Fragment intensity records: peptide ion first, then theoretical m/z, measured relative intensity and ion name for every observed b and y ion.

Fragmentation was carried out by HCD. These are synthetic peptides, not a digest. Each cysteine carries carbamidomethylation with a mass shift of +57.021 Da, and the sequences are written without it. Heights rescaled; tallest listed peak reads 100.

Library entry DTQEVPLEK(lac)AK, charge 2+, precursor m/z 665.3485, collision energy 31
m_z:147.113 h:7 assignment:y(1);
m_z:217.082 h:8 assignment:b(2);
m_z:218.150 h:5 assignment:y(2);
m_z:345.140 h:10 assignment:b(3);
m_z:379.226 h:7 assignment:y(6)²⁺;
m_z:418.266 h:10 assignment:y(3);
m_z:474.183 h:30 assignment:b(4);
m_z:547.309 h:6 assignment:y(4);
m_z:573.251 h:1 assignment:b(5);
m_z:660.393 h:4 assignment:y(5);
m_z:670.304 h:1 assignment:b(6);
m_z:757.445 h:100 assignment:y(6);
m_z:856.514 h:15 assignment:y(7);
m_z:912.431 h:1 assignment:b(8);
m_z:985.556 h:11 assignment:y(8);
m_z:1113.615 h:1 assignment:y(9);
m_z:1183.584 h:1 assignment:b(10)

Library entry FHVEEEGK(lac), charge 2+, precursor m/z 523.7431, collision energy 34
m_z:110.071 h:32 assignment:imm H;
m_z:285.135 h:100 assignment:b(2);
m_z:384.203 h:20 assignment:b(3);
m_z:405.198 h:19 assignment:y(3);
m_z:450.209 h:89 assignment:y(7)²⁺;
m_z:513.246 h:3 assignment:b(4);
m_z:534.241 h:11 assignment:y(4);
m_z:642.288 h:7 assignment:b(5);
m_z:663.283 h:38 assignment:y(5);
m_z:762.352 h:98 assignment:y(6);
m_z:899.411 h:8 assignment:y(7)

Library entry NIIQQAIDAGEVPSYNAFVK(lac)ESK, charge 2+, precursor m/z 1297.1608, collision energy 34
m_z:147.113 h:5 assignment:y(1);
m_z:228.134 h:81 assignment:b(2);
m_z:234.145 h:17 assignment:y(2);
m_z:341.218 h:34 assignment:b(3);
m_z:363.187 h:13 assignment:y(3);
m_z:469.277 h:10 assignment:b(4);
m_z:563.304 h:65 assignment:y(4);
m_z:597.336 h:14 assignment:b(5);
m_z:662.372 h:35 assignment:y(5);
m_z:668.373 h:40 assignment:b(6);
m_z:781.457 h:8 assignment:b(7);
m_z:809.440 h:34 assignment:y(6);
m_z:880.477 h:22 assignment:y(7);
m_z:967.521 h:4 assignment:b(9);
m_z:994.520 h:21 assignment:y(8);
m_z:1153.585 h:3 assignment:b(11);
m_z:1157.584 h:7 assignment:y(9);
m_z:1244.616 h:6 assignment:y(10);
m_z:1341.668 h:100 assignment:y(11);
m_z:1440.737 h:16 assignment:y(12);
m_z:1569.780 h:3 assignment:y(13);
m_z:1626.801 h:11 assignment:y(14);
m_z:1697.838 h:7 assignment:y(15);
m_z:1812.865 h:6 assignment:y(16);
m_z:1925.949 h:4 assignment:y(17)